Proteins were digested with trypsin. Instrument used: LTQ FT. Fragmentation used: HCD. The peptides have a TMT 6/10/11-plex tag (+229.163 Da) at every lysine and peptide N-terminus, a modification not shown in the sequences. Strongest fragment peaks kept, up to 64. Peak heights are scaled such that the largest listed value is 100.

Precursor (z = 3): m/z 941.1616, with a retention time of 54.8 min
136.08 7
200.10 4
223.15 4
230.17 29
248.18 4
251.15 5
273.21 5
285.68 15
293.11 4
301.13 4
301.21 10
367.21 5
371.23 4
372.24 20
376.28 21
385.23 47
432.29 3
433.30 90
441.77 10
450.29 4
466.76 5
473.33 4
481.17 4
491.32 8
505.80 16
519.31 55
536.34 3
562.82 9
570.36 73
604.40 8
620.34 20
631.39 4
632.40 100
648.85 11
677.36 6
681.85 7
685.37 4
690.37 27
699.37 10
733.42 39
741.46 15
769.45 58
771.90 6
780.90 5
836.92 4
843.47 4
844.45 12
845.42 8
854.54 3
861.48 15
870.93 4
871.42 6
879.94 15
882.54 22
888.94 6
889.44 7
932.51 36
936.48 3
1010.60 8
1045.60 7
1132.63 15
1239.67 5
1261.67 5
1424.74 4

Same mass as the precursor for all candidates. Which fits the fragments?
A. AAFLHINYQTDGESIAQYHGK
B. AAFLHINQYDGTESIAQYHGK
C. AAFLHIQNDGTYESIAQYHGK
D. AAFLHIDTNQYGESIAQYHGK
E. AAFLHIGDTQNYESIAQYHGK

C, that is, AAFLHIQNDGTYESIAQYHGK.

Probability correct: 0.99
Peak identities:
b4: 632.40
y2: 433.30
y3: 570.36
b5: 769.45
b3: 519.31
b5^2: 385.23
y4: 733.42
y6: 932.51
intact tag: 230.17
b11-H2O^2: 690.37
b6: 882.54
y1: 376.28
b9^2: 620.34
b2: 372.24
b7^2: 505.80
a5: 741.46
y3^2: 285.68
y5: 861.48
b14-H2O^2: 879.94
y8: 1132.63
y5-NH3: 844.45
b10^2: 648.85
b6^2: 441.77
b1: 301.21
b11^2: 699.37
b8^2: 562.82
a4: 604.40
b13^2: 845.42
b7: 1010.60
a3: 491.32
b14^2 13C: 889.44
y7: 1045.60
Y immonium: 136.08
b14^2: 888.94
b12-H2O^2: 771.90
y6^2: 466.76
y9: 1261.67
int LH: 251.15
a1: 273.21
b12^2: 780.90
b9: 1239.67
y4^2: 367.21
int YE: 293.11
int YH: 301.13
int LH-CO: 223.15
y10: 1424.74
int AQ: 200.10
b13-NH3^2: 836.92
a6: 854.54
b15-H2O^2: 936.48